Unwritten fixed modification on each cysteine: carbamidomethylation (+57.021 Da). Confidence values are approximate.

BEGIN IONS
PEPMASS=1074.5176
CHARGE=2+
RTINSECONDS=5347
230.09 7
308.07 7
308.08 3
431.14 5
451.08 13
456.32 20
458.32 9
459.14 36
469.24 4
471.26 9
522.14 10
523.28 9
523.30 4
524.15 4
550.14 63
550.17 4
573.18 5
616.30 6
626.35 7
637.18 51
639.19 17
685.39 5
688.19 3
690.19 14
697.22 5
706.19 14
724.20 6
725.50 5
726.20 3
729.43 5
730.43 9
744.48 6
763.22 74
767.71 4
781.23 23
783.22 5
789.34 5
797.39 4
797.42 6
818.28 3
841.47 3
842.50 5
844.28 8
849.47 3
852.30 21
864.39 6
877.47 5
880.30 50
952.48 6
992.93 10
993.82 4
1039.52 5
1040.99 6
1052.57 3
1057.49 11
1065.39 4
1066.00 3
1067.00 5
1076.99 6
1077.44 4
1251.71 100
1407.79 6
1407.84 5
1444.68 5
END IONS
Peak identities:
y4: 456.32
y6: 729.43
y7: 842.50
y11: 1251.71
y11^2: 626.35
y13: 1407.79
b2: 308.08
precursor-NH3^2: 1066.00
Best hit: CM[Oxidation]CVSSGVPSPQISWPVLK
ID confidence: strong
Also possible: none
Formula: C93H150N24O28S3; Theoretical neutral mass: 2147.0214 Da; Explained intensity: 19%; Measured neutral mass: 2147.021 Da

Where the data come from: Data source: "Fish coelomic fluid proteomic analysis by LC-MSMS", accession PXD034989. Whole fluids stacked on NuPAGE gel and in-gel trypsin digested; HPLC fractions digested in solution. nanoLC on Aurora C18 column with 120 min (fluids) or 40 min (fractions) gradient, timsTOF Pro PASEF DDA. Proteins were subjected to digestion with trypsin. The instrument in this experiment was timsTOF Pro.